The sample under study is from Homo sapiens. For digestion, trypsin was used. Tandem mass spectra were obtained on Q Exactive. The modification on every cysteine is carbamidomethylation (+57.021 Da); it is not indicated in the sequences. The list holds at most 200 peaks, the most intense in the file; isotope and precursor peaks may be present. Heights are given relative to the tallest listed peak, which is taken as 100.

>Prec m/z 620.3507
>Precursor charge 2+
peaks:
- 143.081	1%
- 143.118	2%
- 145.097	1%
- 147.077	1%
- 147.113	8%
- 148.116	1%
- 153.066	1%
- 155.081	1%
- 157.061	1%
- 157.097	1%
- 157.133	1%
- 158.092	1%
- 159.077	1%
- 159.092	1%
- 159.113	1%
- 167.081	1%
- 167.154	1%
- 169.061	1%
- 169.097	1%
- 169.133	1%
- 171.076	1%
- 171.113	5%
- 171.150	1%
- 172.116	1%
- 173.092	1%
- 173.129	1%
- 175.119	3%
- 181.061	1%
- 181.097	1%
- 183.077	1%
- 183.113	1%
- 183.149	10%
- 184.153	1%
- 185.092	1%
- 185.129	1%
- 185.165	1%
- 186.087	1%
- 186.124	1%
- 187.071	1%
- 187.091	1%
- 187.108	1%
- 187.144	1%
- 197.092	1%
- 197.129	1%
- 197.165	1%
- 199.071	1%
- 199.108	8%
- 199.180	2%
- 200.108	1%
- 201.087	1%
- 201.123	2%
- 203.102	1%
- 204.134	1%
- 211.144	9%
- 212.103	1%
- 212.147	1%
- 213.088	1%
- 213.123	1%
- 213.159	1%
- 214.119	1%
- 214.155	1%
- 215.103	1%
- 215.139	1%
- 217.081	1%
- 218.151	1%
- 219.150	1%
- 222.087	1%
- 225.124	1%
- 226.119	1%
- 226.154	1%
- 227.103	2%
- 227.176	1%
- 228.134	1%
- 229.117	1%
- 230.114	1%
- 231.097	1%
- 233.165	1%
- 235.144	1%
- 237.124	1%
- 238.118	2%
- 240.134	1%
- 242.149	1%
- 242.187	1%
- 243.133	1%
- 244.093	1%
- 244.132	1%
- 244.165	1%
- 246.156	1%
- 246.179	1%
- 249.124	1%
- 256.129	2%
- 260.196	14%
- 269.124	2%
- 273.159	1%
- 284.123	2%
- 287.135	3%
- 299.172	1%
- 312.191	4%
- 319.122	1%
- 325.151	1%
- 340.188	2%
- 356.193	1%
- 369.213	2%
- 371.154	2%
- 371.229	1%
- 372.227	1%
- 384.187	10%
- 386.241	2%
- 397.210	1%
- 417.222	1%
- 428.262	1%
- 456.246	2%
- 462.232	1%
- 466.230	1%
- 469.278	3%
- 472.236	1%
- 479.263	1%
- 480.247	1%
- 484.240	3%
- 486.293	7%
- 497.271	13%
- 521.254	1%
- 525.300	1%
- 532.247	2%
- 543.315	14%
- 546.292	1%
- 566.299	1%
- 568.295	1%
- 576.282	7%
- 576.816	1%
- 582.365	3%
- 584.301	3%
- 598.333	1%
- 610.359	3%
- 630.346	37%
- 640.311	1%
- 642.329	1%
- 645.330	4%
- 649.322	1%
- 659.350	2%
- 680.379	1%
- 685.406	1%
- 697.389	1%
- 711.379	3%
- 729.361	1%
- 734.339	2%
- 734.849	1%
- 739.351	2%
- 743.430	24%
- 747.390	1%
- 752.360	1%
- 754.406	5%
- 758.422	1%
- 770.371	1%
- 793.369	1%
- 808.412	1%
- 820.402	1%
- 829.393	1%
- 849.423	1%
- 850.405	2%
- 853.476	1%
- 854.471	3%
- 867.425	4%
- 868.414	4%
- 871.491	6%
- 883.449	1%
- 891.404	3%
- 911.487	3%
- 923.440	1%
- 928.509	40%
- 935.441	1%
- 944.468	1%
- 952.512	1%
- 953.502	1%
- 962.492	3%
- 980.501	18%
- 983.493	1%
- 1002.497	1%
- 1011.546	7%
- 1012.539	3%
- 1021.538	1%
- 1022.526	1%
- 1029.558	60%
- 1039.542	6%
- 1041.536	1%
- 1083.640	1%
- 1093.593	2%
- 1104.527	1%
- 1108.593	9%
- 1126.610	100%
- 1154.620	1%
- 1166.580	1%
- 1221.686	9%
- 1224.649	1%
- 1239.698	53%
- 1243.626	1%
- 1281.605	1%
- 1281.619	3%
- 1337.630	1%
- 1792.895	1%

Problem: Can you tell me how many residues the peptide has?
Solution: A total of 12 residues.

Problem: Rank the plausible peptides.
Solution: {"LPTGQISGPEIK": 0.99}

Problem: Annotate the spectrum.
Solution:
- y11, 1126.610
- y10, 1029.558
- parent, 1239.698
- y9, 928.509
- y6, 630.346
- y7, 743.430
- b10, 980.501
- y2, 260.196
- y5, 543.315
- b5, 497.271
- a2, 183.149
- internal PTGQ, 384.187
- y11-H2O, 1108.593
- b2, 211.144
- y1, 147.113
- internal PT, 199.108
- y10-H2O, 1011.546
- y4, 486.293
- y8, 871.491
- internal PT-CO, 171.113
- b8, 754.406
- b3, 312.191
- internal TGQ, 287.135
- b6, 610.359
- b10-H2O, 962.492
- internal PTGQIS, 584.301
- y9-NH3, 911.487
- a5, 469.278
- internal SGPE, 371.154
- b4, 369.213
- internal GPE, 284.123
- internal PE, 227.103
- y9-NH3++, 456.246
- internal PEI, 340.188
- internal PTG, 256.129
- b11, 1093.593
- internal TGQ-H2O, 269.124
- internal IS, 201.123
- internal PTG-H2O, 238.118
- internal GQ, 186.087
- internal GP, 155.081
- b5-NH3, 480.247
- internal EI, 243.133
- b2 isotope, 212.147
- internal GPEI, 397.210
- b7, 697.389
- a10, 952.512
- internal TG, 159.077
- internal PT-H2O, 181.097
- y8-H2O, 853.476
- internal IS-CO, 173.129
- internal GQI, 299.172
- y2-H2O, 242.187
- a2 isotope, 184.153
- internal EI-CO, 215.139
- internal QI, 242.149
- y3-H2O, 371.229
- b5-H2O, 479.263
- internal PT isotope, 200.108
- internal IS-H2O, 183.113
- internal GQ-CO, 158.092
- internal EI-H2O, 225.124
- y1 isotope, 148.116
- internal QI-CO, 214.155
- y5-H2O, 525.300
- internal GQ isotope, 187.091
- internal PT-CO isotope, 172.116

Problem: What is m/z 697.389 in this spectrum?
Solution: The peak at m/z 697.389 comes from b7, that is, the first 7 residues (LPTGQIS), charge 1+.

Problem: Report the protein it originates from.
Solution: Neuroblast differentiation-associated protein AHNAK (AHNAK, Q09666), residues 5513 to 5524.